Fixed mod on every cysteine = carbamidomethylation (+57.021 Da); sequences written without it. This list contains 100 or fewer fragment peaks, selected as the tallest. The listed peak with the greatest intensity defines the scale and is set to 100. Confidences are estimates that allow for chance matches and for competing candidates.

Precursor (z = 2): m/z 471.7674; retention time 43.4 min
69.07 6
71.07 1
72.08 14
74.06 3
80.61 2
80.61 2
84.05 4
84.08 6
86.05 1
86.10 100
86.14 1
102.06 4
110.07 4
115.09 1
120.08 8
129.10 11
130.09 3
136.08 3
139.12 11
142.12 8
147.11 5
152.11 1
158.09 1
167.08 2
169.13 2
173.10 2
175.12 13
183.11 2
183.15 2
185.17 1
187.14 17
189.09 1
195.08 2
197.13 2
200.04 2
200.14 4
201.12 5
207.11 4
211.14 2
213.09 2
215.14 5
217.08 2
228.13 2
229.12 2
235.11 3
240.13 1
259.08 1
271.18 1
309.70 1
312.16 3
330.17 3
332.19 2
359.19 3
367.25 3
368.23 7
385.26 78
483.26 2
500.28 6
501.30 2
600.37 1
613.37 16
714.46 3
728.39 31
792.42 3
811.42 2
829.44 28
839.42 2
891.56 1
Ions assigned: [(175.12, "y1 +R"), (385.26, "y3 +PL"), (500.28, "y4 +D"), (613.37, "y5 +I"), (728.39, "y6 +D"), (829.44, "y7 +T"), (215.14, "b2 +IT"), (330.17, "b3 +D"), (158.09, "y1-17"), (271.18, "y2-17"), (367.25, "y3-18"), (368.23, "y3-17"), (483.26, "y4-17"), (811.42, "y7-18"), (197.13, "b2-18"), (312.16, "b3-18"), (187.14, "a2"), (183.15, "int(PL-28)"), (189.09, "int(TD-28)"), (201.12, "int(DI-28)"), (211.14, "int(PL)"), (213.09, "int(DP)"), (217.08, "int(TD)"), (229.12, "int(DI)"), (74.06, "immonium T"), (86.10, "immonium L/I")]
Call: ITDIDPLR, probability 99%
Modified residues: none | Molecular formula: C41H71N11O14 | Matched intensity: 71%

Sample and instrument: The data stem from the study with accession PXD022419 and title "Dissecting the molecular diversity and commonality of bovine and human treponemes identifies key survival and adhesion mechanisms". Recorded for this sample: organism: Treponema phagedenis; material: cell pellet. Cleaved with trypsin. Spectrometer: Q Exactive.